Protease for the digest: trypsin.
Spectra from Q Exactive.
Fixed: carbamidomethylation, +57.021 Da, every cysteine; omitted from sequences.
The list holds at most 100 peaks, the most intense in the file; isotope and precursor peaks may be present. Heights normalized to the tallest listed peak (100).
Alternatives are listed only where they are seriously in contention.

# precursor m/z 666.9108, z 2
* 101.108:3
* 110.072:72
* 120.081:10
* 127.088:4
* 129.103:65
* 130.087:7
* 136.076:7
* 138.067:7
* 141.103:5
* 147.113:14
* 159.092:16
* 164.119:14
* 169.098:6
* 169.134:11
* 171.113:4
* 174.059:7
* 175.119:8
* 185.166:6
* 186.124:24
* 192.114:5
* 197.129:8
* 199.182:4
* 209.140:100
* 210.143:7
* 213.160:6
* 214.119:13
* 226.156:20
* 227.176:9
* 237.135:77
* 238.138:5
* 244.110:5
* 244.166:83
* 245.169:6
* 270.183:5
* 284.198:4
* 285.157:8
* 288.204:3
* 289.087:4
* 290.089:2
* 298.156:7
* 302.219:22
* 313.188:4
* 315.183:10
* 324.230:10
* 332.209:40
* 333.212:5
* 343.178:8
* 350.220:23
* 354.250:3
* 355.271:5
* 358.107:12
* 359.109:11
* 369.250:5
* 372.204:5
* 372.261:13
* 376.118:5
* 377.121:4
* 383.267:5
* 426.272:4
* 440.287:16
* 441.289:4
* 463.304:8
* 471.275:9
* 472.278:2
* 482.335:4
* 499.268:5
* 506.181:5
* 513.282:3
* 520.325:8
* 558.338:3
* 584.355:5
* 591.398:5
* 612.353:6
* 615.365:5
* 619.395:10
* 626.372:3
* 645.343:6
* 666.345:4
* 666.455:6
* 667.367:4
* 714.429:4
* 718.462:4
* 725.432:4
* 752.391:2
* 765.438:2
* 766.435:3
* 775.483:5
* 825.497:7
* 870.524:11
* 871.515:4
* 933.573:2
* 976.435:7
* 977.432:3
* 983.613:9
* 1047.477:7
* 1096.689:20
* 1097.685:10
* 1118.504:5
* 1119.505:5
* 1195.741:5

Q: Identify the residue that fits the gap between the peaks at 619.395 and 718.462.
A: Delta = 99.067; match: valine (V) (residue mass 99.068).

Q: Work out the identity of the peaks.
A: 101.108 imm K; 110.072 imm H; 129.103 y1-H2O; 130.087 y1-NH3; 147.113 y1; 159.092 imm W; 171.113 internal-LG; 185.166 internal-VI-CO; 199.182 internal-IL-CO; 209.140 a2; 210.143 a2 M+1; 213.160 internal-VI; 226.156 y2-H2O; 227.176 internal-IL; 237.135 b2; 238.138 b2 M+1; 244.110 internal-GW; 244.166 y2; 245.169 y2 M+1; 270.183 internal-LGV; 284.198 internal-ILG; 313.188 internal-GVVG; 315.183 internal-WK; 332.209 b3-H2O; 333.212 b3-H2O M+1; 343.178 internal-VGW; 350.220 b3; 354.250 y3-H2O; 369.250 internal-LGVV; 372.204 internal-GWK; 372.261 y3; 383.267 internal-VILG; 463.304 b4; 471.275 internal-VGWK; 472.278 internal-VGWK M+1; 520.325 b5; 558.338 y4; 591.398 a6; 615.365 y5; 619.395 b6; 714.429 y6; 718.462 b7; 775.483 b8; 870.524 y8; 983.613 y9; 1096.689 y10; 1097.685 y10 M+1

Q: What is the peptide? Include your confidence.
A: HVILGVVGWKPK, 99%

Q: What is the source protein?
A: Eukaryotic translation initiation factor 3 subunit D (NCU07380, Q7S2I2), residues 506 to 517.

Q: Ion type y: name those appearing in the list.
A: y1, y2, y3, y4, y5, y6, y8, y9 and y10.

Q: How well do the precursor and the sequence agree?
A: The error is -0.5 ppm relative to the theoretical m/z of 666.9112.